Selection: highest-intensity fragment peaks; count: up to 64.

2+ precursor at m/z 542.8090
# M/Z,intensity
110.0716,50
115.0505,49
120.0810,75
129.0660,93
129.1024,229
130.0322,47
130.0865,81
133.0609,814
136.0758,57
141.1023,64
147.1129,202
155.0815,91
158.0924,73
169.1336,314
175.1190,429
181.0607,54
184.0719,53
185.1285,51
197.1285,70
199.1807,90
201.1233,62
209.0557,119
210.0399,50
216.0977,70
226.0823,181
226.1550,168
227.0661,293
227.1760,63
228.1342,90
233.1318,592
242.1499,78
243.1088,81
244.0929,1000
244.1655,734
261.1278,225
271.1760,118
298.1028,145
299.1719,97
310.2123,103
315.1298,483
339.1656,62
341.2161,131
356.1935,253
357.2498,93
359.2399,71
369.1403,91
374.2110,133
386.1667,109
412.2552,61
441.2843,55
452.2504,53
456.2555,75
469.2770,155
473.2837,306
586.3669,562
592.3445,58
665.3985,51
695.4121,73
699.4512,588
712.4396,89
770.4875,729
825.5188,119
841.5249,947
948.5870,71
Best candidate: DQAALLNALR 0.99
Modified residues: none; Precursor error: -0.2 ppm; Explained intensity: 54%; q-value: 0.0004; Measured neutral mass: 1083.603 Da
What each peak is: [(175.1190, "y1"), (359.2399, "y3"), (473.2837, "y4"), (586.3669, "y5"), (699.4512, "y6"), (770.4875, "y7"), (841.5249, "y8"), (244.0929, "b2"), (315.1298, "b3"), (386.1667, "b4"), (158.0924, "y1-NH3"), (271.1760, "y2-NH3"), (456.2555, "y4-NH3"), (226.0823, "b2-H2O"), (227.0661, "b2-NH3"), (298.1028, "b3-NH3"), (369.1403, "b4-NH3"), (216.0977, "a2"), (185.1285, "internal AL"), (199.1807, "internal LL-CO"), (227.1760, "internal LL"), (228.1342, "internal LN"), (299.1719, "internal LNA"), (341.2161, "internal LLN"), (412.2552, "internal ALLN")]

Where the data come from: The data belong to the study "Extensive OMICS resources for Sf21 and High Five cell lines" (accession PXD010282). Organisms in this study: Spodoptera frugiperda and Trichoplusia ni. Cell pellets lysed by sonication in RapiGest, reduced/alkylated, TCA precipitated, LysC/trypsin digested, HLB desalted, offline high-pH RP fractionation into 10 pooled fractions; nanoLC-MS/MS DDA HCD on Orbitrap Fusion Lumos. Recorded for this sample: strain: Sf21; material: cells; extract: tryptic peptides, high pH reversed-phase prefractionated; method: MaxQuant Andromeda peak list, HCD FTMS. Peptides were produced with trypsin as the protease. Peaks come from MaxQuant's processed lists, in which most multiply charged fragments are given as 1+.